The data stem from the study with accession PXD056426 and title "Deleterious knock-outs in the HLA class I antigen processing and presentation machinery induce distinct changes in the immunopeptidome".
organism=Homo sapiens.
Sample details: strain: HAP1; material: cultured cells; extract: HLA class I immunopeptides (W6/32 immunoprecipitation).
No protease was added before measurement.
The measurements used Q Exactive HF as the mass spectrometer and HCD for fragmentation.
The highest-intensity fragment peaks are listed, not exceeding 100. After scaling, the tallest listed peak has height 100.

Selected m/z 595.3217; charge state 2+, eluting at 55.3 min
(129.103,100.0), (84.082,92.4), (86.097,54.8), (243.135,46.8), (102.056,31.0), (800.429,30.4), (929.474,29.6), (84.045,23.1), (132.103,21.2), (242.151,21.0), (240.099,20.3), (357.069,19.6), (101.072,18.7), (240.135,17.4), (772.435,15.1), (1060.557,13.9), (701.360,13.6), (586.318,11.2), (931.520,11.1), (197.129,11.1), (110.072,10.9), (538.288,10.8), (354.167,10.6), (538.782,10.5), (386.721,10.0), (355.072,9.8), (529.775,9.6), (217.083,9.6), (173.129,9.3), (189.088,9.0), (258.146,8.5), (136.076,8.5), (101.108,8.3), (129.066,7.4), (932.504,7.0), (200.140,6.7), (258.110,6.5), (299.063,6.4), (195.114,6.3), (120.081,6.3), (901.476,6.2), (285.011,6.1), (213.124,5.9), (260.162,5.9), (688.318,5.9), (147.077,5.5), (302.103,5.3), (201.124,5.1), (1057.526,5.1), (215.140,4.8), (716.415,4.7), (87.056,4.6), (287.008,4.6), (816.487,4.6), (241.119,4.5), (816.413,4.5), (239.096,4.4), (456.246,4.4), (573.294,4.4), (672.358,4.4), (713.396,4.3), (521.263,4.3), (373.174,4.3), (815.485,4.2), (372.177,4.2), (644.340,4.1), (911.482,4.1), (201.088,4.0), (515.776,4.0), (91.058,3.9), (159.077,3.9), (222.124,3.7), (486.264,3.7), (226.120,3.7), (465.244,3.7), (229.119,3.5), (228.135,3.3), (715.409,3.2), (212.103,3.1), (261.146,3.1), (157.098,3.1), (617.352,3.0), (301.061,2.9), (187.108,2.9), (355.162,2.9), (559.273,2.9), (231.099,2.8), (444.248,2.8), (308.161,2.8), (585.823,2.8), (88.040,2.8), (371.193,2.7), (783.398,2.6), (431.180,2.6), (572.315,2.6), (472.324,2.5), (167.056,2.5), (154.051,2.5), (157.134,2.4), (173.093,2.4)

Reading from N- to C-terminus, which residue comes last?
Leucine or isoleucine, written L/I.

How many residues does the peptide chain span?
Length: 10 residues.

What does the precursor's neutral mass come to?
The calculation (m/z − 1.00728) × 2 returns 1188.629 Da.

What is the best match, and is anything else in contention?
KESVEDKLEL
P(correct): 99%

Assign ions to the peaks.
132.103 → y1
261.146 → y2
617.352 → y5
932.504 → y8
258.146 → b2
444.248 → b4
573.294 → b5
688.318 → b6
816.413 → b7
529.775 → b9++
243.135 → y2-H2O
240.135 → b2-H2O
241.119 → b2-NH3
911.482 → b8-H2O
456.246 → b8-H2O++
521.263 → b9-NH3++
101.108 → a1
586.318 → precursor-H2O++
355.162 → internal EDK-H2O
373.174 → internal EDK
431.180 → internal SVED
84.045 → E-H2O immonium
84.082 → K-NH3 immonium
86.097 → L/I immonium
88.040 → D immonium
102.056 → E immonium